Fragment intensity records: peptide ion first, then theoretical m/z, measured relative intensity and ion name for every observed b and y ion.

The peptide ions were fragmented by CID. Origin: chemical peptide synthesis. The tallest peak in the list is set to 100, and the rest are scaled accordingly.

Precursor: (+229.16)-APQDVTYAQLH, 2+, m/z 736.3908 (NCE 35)
[269.161, 12] = y2
[301.207, 18] = b1
[316.164, 1] = y5 2+
[397.219, 4] = y3
[398.260, 2] = b2
[468.257, 11] = y4
[526.319, 6] = b3
[537.764, 2] = y9 2+
[586.291, 5] = y10 2+
[631.320, 13] = y5
[641.346, 75] = b4
[740.414, 13] = b5
[831.436, 32] = y7
[841.462, 36] = b6
[946.463, 3] = y8
[1004.525, 27] = b7
[1074.521, 2] = y9
[1075.562, 34] = b8
[1171.574, 31] = y10
[1203.621, 62] = b9
[1316.705, 100] = b10

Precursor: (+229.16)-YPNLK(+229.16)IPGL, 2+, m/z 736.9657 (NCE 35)
[286.176, 3] = y3
[393.234, 20] = b1
[537.839, 38] = b5 2+
[540.853, 2] = y8 2+
[594.381, 100] = b6 2+
[604.329, 2] = b3
[642.908, 2] = b7 2+
[671.418, 8] = b8 2+
[717.413, 2] = b4
[756.518, 3] = y5
[869.602, 1] = y6
[1074.671, 3] = b5
[1080.698, 33] = y8
[1187.755, 5] = b6

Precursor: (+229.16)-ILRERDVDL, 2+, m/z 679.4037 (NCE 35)
[449.295, 7] = b5 2+
[506.809, 42] = b6 2+
[556.343, 5] = b7 2+
[612.439, 1] = b3
[613.856, 100] = b8 2+
[617.325, 4] = y5
[741.482, 6] = b4

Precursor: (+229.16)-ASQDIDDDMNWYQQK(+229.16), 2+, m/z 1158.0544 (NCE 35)
[376.276, 14] = y1
[388.239, 6] = b2
[504.334, 18] = y2
[516.298, 11] = b3
[613.813, 4] = y7 2+
[631.325, 98] = b4
[632.393, 43] = y3
[744.409, 20] = b5
[795.456, 40] = y4
[842.896, 5] = y11 2+
[859.436, 92] = b6
[964.438, 3] = y13 2+
[974.463, 100] = b7
[981.536, 32] = y5
[1089.490, 98] = b8
[1095.578, 24] = y6
[1220.530, 13] = b9
[1226.619, 90] = y7
[1334.573, 28] = b10
[1341.646, 83] = y8
[1456.673, 68] = y9
[1520.652, 21] = b11
[1571.700, 24] = y10
[1683.716, 15] = b12
[1684.784, 52] = y11
[1799.811, 8] = y12
[1811.774, 12] = b13
[1927.869, 1] = y13
[1939.833, 9] = b14

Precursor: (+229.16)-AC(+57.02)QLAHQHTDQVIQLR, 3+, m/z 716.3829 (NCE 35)
[288.203, 6] = y2
[301.207, 5] = b1
[416.262, 16] = y3
[455.742, 42] = b6 2+
[461.238, 3] = b2
[486.777, 2] = y8 2+
[519.771, 100] = b7 2+
[529.346, 26] = y4
[555.307, 26] = y9 2+
[588.301, 49] = b8 2+
[589.297, 25] = b3
[619.336, 9] = y10 2+
[628.414, 14] = y5
[638.825, 11] = b9 2+
[687.865, 45] = y11 2+
[696.338, 59] = b10 2+
[702.381, 44] = b4
[756.473, 69] = y6
[760.367, 31] = b11 2+
[773.418, 90] = b5
[779.926, 2] = y13 2+
[809.901, 41] = b12 2+
[843.955, 2] = y14 2+
[866.444, 32] = b13 2+
[871.500, 45] = y7
[910.477, 58] = b6
[923.971, 4] = y15 2+
[930.473, 29] = b14 2+
[972.547, 70] = y8
[987.015, 25] = b15 2+
[1038.535, 31] = b7
[1109.606, 63] = y9
[1237.665, 9] = y10
[1276.642, 3] = b9
[1374.724, 3] = y11
[1445.761, 2] = y12

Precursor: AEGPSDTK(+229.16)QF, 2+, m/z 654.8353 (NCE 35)
[294.145, 6] = y2
[442.193, 2] = b5
[477.758, 1] = y6 2+
[508.267, 13] = b8 2+
[526.285, 29] = y7 2+
[554.795, 100] = y8 2+
[557.220, 8] = b6
[572.296, 20] = b9 2+
[619.317, 8] = y9 2+
[752.450, 17] = y4
[867.477, 10] = y5
[954.509, 3] = y6
[1015.526, 16] = b8
[1051.562, 2] = y7
[1108.584, 4] = y8

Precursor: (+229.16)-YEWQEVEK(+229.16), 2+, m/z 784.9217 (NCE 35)
[376.276, 57] = y1
[393.234, 35] = b1
[505.318, 47] = y2
[522.276, 100] = b2
[524.287, 1] = y6 2+
[604.387, 61] = y3
[708.355, 45] = b3
[733.429, 47] = y4
[836.414, 41] = b4
[861.488, 40] = y5
[965.457, 65] = b5
[1047.567, 97] = y6
[1064.525, 38] = b6
[1176.610, 48] = y7
[1193.568, 59] = b7

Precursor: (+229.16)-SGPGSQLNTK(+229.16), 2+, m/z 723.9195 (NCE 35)
[317.202, 40] = b1
[374.224, 40] = b2
[376.276, 65] = y1
[477.323, 60] = y2
[528.298, 19] = b4
[537.311, 15] = y8 2+
[565.822, 18] = y9 2+
[591.366, 94] = y3
[615.330, 53] = b5
[704.450, 48] = y4
[743.389, 52] = b6
[832.509, 40] = y5
[856.473, 55] = b7
[919.541, 26] = y6
[970.516, 53] = b8
[976.562, 26] = y7
[1071.563, 44] = b9
[1073.615, 84] = y8
[1130.637, 100] = y9